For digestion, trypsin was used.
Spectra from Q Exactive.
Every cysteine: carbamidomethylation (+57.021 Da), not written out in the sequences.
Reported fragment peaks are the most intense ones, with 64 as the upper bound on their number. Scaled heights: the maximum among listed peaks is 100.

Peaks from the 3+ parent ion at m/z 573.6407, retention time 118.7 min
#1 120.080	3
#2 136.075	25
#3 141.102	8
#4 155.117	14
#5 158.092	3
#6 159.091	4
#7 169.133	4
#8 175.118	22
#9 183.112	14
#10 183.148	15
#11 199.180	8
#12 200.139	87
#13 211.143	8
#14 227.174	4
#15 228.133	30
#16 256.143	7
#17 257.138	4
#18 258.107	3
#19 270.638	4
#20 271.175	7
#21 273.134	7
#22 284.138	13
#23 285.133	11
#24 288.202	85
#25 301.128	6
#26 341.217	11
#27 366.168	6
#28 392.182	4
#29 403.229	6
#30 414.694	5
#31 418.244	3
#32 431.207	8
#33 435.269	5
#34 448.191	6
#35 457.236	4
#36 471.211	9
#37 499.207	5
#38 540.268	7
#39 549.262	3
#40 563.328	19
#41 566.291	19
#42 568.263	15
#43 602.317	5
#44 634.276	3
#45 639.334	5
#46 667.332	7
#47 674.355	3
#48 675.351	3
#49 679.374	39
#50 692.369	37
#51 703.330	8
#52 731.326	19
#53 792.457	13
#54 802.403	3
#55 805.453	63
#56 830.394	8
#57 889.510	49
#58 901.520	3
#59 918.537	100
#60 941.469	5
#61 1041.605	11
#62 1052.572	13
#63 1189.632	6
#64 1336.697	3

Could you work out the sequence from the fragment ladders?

For the precursor at m/z 573.6407 in charge state 3+, the neutral mass is 1717.900 Da.

From a start of water plus a proton (19.018), the y ions read from the C-terminal end:
y1 175.118: +156.100 = R
y2 288.202: +113.084 = L/I
y3 403.229: +115.027 = D
y4 566.291: +163.062 = Y
y5 679.374: +113.083 = L/I
y6 792.457: +113.083 = L/I
y7 889.510: +97.053 = P
y8 1052.572: +163.062 = Y
y9 1189.632: +137.060 = H
y10 1336.697: +147.065 = F
Remaining mass between the last y ion and MH+: 382.21 = residues left unassigned

b ions in order from the N-terminus, measured from a proton (1.007):
b 667.332: +666.325 = residues left unassigned
b 830.394: +163.062 = Y

The steps fix <382.21>FHYPLLYDLR, where a mass stands for residues that they leave open. L stands for leucine or isoleucine, which have the same mass.

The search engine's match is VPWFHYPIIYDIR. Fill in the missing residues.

Gap 382.21 -> VPW (382.200)
Peptide mass: 1717.898 Da (calculated).

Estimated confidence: 99%
Annotation: y1 at 175.118, y2 at 288.202, y3 at 403.229, y4 at 566.291, y5 at 679.374, y6 at 792.457, y7 at 889.510, y8 at 1052.572, y9 at 1189.632, y10 at 1336.697, b5 at 667.332, b6 at 830.394, y1-NH3 at 158.092, y2-NH3 at 271.175, y4-NH3 at 549.262, a2 at 169.133, a5 at 639.334, a6 at 802.403, int. IYD at 392.182, int. PWF at 431.207, int. WFH at 471.211, int. PWFH at 568.263, int. PIIYD at 602.317, int. WFHY at 634.276, int. PWFHY at 731.326, immonium F at 120.080, immonium Y at 136.075, immonium W at 159.091